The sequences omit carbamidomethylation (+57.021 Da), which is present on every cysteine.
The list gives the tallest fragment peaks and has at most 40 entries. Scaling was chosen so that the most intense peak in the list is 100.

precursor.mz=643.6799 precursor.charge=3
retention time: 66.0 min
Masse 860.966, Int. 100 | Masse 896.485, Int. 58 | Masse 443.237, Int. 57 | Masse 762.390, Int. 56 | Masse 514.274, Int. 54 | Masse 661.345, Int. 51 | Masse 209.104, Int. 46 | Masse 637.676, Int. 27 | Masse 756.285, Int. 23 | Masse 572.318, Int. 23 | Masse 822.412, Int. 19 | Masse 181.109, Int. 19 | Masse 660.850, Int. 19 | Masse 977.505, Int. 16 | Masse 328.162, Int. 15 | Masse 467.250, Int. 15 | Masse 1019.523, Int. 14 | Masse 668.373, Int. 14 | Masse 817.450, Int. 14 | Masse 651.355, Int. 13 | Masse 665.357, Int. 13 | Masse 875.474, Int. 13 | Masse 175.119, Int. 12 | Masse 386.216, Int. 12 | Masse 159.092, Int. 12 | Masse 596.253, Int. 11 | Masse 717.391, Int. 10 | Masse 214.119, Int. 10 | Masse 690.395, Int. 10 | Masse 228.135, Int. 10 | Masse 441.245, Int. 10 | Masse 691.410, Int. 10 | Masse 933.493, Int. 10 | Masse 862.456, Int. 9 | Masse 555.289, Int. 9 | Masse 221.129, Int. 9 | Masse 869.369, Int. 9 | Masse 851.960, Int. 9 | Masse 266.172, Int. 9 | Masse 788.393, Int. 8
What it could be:
  HASSILPITEFSDISRR	90%
Formula: C84H137N25O27; Error: +3.3 ppm; Share of listed intensity explained: 39%; Bonds covered: 7 of 16; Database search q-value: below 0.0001; Measured neutral mass: 1928.018 Da; Order taken from the database: S4-I5, P7-D13, I14-R16
Matched peaks:
175.119 y_1
266.172 y_4++
660.850 y_11++
717.391 y_12++
817.450 y_14++
860.966 y_15++
896.485 y_16++
209.104 b_2
862.456 y_7-H2O
851.960 y_15-H2O++
181.109 a_2
637.676 parent-H2O+++

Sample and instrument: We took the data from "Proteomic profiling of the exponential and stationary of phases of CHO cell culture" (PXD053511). Sampled organism(s): Cricetulus griseus. Sample details: strain: CHO-K1GS (non-antibody producing); material: cell pellet; medium: CD FortiCHO with 4 mM L-glutamine; treatment: cycloheximide before harvest; dose: 100 µg/ml for 5 min; time: 96 h (exponential phase). Proteins were digested with trypsin. How were the spectra acquired? On Orbitrap Eclipse, using HCD.